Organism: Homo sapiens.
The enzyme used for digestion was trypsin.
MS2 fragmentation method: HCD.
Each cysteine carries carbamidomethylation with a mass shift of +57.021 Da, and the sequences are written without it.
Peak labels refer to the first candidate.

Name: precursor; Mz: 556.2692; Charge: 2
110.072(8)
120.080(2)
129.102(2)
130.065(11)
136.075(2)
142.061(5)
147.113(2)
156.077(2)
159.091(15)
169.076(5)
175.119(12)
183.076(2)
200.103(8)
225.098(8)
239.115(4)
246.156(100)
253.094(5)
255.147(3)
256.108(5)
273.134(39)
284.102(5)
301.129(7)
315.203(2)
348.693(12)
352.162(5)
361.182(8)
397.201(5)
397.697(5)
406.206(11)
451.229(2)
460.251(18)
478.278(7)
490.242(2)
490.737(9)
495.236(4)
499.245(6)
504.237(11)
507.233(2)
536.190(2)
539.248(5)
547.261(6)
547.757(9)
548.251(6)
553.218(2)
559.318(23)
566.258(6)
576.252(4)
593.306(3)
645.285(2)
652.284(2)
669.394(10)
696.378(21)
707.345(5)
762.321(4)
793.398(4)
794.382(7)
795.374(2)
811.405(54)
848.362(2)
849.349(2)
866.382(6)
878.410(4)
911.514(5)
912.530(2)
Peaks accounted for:
| m/z | ion |
|---|---|
| 246.156 | y2 |
| 811.405 | y7 |
| 273.134 | a2 |
| 559.318 | y5 |
| 696.378 | y6 |
| 460.251 | y4 |
| 159.091 | Imm-W |
| 175.119 | y1 |
| 348.693 | y6^2 |
| 406.206 | y7^2 |
| 547.757 | parent-NH3^2 |
| 490.737 | y8-NH3^2 |
| 110.072 | Imm-H |
| 361.182 | y3 |
| 225.098 | internal N(deam)H-CO |
| 301.129 | b2 |
| 794.382 | y7-NH3 |
| 547.261 | parent-H2O^2 |
| 866.382 | b7 |
| 499.245 | y8^2 |
| 253.094 | internal N(deam)H |
| 397.201 | y7-H2O^2 |
| 397.697 | y7-NH3^2 |
| 284.102 | b2-NH3 |
| 352.162 | internal N(deam)HV |
| 793.398 | y7-H2O |
| 849.349 | b7-NH3 |
| 490.242 | y8-H2O^2 |
| 536.190 | b4-NH3 |
| 848.362 | b7-H2O |
| 553.218 | b4 |
| 652.284 | b5 |
| 451.229 | internal N(deam)HVV |
Proposed peptides:
1. NWN(deam)HVVDAR (0.99)
Bonds covered: 8 of 8 | Source protein: SIN3-HDAC complex-associated factor (SINHCAF, Q9NP50) | Measured neutral mass: 1110.524 Da | Stretches of unproven order: none